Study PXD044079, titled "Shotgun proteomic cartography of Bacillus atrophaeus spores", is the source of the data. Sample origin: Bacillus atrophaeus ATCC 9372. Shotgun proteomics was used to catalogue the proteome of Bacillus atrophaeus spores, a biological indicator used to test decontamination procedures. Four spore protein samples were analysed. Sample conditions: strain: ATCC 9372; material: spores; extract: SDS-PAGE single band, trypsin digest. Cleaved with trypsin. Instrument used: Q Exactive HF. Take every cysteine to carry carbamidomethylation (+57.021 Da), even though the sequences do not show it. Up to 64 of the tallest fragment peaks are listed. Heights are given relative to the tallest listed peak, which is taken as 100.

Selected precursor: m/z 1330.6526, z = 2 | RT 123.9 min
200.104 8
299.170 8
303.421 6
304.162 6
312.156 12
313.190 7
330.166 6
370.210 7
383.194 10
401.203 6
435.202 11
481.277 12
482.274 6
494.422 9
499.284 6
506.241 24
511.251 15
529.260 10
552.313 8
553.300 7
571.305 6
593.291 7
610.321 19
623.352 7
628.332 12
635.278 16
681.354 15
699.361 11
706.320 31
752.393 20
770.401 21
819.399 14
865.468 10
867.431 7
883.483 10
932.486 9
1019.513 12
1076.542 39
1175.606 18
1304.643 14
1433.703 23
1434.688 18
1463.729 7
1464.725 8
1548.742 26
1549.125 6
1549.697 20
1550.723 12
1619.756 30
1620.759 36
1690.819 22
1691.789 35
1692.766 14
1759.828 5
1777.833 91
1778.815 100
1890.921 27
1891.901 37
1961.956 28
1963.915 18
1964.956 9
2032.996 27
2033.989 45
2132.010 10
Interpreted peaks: 200.104 AQ internal, 299.170 AQV internal, 304.162 y2, 312.156 b3-H2O, 330.166 b3, 370.210 AQVA internal, 383.194 b4-H2O, 401.203 b4, 435.202 y3, 506.241 y4, 511.251 b5-H2O, 529.260 b5, 610.321 b6-H2O, 628.332 b6, 635.278 y5, 681.354 b7-H2O, 699.361 b7, 706.320 y6, 752.393 b8-H2O, 770.401 b8, 819.399 y7, 865.468 b9-H2O, 883.483 b9, 932.486 y8, 1019.513 y9, 1076.542 y10, 1175.606 y11, 1304.643 y12, 1433.703 y13, 1548.742 y14, 1619.756 y15, 1620.759 y15 isotope, 1690.819 y16, 1759.828 y17-H2O, 1777.833 y17, 1890.921 y18, 1961.956 y19, 2032.996 y20, 2033.989 y20 isotope
Putative peptide: ESIAQVAAISAADEEVGSLIAEAMER [firm, 99%]
Calculated mass: 2659.3011 Da
Explained intensity: 66%
Protein match: Chaperonin GroEL (groEL, A0ABM5LTA9)
Order taken from the database: E1-I3, E25-R26